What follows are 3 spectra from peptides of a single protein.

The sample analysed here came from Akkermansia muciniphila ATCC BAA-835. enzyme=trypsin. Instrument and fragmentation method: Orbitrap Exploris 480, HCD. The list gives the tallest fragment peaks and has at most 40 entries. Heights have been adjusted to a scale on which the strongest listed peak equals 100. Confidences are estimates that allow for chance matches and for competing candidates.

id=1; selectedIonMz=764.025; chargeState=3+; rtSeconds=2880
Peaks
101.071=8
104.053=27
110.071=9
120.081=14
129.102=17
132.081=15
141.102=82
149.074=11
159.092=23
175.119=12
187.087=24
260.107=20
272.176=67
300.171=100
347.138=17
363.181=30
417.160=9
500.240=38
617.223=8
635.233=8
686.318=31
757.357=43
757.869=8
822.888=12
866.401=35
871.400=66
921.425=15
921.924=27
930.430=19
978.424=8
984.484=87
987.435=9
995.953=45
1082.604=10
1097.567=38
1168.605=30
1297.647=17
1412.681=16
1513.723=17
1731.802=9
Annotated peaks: 175.119 y1 | 363.181 y3 | 500.240 y4 | 686.318 y5 | 757.357 y6 | 871.400 y7 | 984.484 y8 | 1097.567 y9 | 1168.605 y10 | 1297.647 y11 | 1412.681 y12 | 1513.723 y13 | 822.888 y14²⁺ | 1731.802 y15 | 866.401 y15²⁺ | 930.430 y16²⁺ | 995.953 y17²⁺ | 300.171 b2 | 921.425 y16-H2O²⁺ | 921.924 y16-NH3²⁺ | 987.435 y17-NH3²⁺ | 272.176 a2 | 260.107 internal MQ | 347.138 internal MQS | 417.160 internal TDEA | 101.071 immonium Q | 104.053 immonium M | 110.071 immonium H | 159.092 immonium W
Peptide call: LWMQSMTDEAILNAWHGMR 99%

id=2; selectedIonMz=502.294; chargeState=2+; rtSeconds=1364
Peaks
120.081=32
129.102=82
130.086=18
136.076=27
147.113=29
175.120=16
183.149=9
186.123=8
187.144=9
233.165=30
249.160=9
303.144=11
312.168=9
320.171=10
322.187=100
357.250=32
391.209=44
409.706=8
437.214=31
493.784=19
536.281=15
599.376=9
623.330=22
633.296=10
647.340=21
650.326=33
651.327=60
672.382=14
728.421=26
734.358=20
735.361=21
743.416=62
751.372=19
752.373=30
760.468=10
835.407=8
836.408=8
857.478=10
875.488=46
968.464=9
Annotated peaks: 147.113 y1 | 357.250 y3 | 599.376 y5 | 728.421 y6 | 875.488 y7 | 647.340 b5 | 857.478 b7 | 129.102 y1-H2O | 130.086 y1-NH3 | 493.784 prec-NH3²⁺ | 120.081 immonium F
Peptide call: KFELEPIK 99%
Probably co-isolated: YRAPYTTNVDFR (3+, m/z 501.58): 175.120 y1 | 320.171 b2 | 322.187 y2 | 391.209 b3 | 437.214 y3 | 536.281 y4 | 650.326 y5 | 651.327 b5 | 751.372 y6 | 752.373 b6

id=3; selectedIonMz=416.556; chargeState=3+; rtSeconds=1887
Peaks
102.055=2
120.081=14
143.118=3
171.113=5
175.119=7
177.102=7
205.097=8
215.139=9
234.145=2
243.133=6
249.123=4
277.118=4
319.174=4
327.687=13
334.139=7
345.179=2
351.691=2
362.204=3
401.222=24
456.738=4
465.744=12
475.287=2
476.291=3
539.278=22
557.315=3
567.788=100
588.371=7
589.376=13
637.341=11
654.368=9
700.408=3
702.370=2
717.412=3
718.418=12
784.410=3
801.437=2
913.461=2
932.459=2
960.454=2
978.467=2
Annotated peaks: 175.119 y1 | 557.315 y4 | 654.368 y5 | 327.687 y5²⁺ | 801.437 y6 | 401.222 y6²⁺ | 465.744 y7²⁺ | 539.278 y8²⁺ | 567.788 y9²⁺ | 171.113 b2 | 637.341 y5-NH3 | 319.174 y5-NH3²⁺ | 784.410 y6-NH3 | 913.461 y7-NH3 | 456.738 y7-H2O²⁺ | 143.118 a2 | 177.102 internal GF-CO | 205.097 internal GF | 249.123 internal FE-CO | 277.118 internal FE | 334.139 internal GFE | 102.055 immonium E | 120.081 immonium F
Peptide call: IGFEFPPRER 99%

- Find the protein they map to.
  DNA topoisomerase (Amuc_0898, B2UQJ6).

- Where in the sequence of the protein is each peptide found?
  KFELEPIK (78-85), LWMQSMTDEAILNAWHGMR (136-154), IGFEFPPRER (818-827).

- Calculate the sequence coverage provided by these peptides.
  In residues: 37 of 869, or 4%.